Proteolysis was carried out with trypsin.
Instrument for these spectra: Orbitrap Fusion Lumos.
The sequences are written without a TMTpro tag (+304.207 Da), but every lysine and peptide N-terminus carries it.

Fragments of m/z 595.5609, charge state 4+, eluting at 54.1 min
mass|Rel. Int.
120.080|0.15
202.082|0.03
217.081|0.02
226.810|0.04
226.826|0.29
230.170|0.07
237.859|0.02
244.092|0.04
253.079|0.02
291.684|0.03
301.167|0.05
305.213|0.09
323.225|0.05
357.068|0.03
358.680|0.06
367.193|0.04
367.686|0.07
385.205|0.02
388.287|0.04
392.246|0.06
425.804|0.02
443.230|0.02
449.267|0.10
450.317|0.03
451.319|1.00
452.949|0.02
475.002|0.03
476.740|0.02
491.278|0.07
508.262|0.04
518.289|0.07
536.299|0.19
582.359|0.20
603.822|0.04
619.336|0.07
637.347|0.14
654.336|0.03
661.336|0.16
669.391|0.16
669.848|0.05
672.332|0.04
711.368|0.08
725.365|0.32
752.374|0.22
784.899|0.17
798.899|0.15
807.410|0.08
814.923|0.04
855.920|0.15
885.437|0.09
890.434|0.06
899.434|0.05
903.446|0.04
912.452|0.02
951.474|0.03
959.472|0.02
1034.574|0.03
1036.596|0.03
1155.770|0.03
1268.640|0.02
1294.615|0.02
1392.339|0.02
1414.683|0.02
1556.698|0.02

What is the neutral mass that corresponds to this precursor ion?
Using (m/z − 1.00728) × 4, the mass is 2378.214 Da.

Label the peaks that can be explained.
y1 +K 451.32 | y2 +M 582.36 | y2^2 291.68 | y3 +S 669.39 | b1 +S 392.25 | b2 +G 449.27 | b3 +S 536.30 | b4 +T 637.35 | b5 +D 752.37 | b7 +QA 951.47 | b9^2 +VR 603.82 | b10^2 +D 661.34 | b11^2 +Q 725.37 | b12^2 +F 798.90 | b13^2 +N 855.92 | b14^2 +S 899.43 | b3-18 518.29 | b4-18 619.34 | b14-18^2 890.43 | NS internal 202.08 | TD internal 217.08 | DQ internal 244.09 | imm. F 120.08 | intact tag 305.21

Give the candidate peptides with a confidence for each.
1. SGSTDQAVRDQFNSMK (almost certain)

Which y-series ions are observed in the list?
y1, y2 and y3.

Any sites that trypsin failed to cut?
1, after R9.

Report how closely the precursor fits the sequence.
The mass error is 0.0 ppm, as the calculated m/z is 595.5609.

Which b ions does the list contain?
b1, b2, b3, b4, b5, b7, b9, b10, b11, b12, b13 and b14.